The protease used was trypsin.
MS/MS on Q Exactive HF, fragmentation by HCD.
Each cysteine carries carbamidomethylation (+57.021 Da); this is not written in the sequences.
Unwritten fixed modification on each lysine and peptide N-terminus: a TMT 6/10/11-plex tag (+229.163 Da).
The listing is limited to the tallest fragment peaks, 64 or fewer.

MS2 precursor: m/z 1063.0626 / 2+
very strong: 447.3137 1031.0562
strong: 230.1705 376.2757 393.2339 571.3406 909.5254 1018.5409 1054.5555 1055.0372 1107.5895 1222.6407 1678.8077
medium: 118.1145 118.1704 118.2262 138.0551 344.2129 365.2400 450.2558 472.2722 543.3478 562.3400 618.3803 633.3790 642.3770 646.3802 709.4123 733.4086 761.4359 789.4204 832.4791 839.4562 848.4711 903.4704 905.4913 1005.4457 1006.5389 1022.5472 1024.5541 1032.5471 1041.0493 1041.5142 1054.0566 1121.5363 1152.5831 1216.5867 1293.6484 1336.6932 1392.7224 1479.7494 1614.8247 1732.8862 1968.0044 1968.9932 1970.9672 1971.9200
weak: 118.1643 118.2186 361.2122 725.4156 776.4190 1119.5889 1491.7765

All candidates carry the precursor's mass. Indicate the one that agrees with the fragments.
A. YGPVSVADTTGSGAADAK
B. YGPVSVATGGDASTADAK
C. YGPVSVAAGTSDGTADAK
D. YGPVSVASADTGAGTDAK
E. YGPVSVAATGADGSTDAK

A fits best. Count the b and y ions that match: 21 for A, 14 for B, 14 for C, 14 for D and 13 for E.

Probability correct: 99%
Annotated peaks:
ion	m/z
y2	447.3137
tag ion	230.1705
p-NH3^2+	1054.5555
b8	1018.5409
y10	1107.5895
b16	1678.8077
b1	393.2339
y1	376.2757
p-H2O^2+	1054.0566
y12	1293.6484
y3	562.3400
b2	450.2558
b6	832.4791
b4	646.3802
b5	733.4086
y8	905.4913
y14	1479.7494
y9	1006.5389
a4	618.3803
y6	761.4359
y17	1732.8862
y4	633.3790
y7	848.4711
a1	365.2400
y13	1392.7224
b9	1119.5889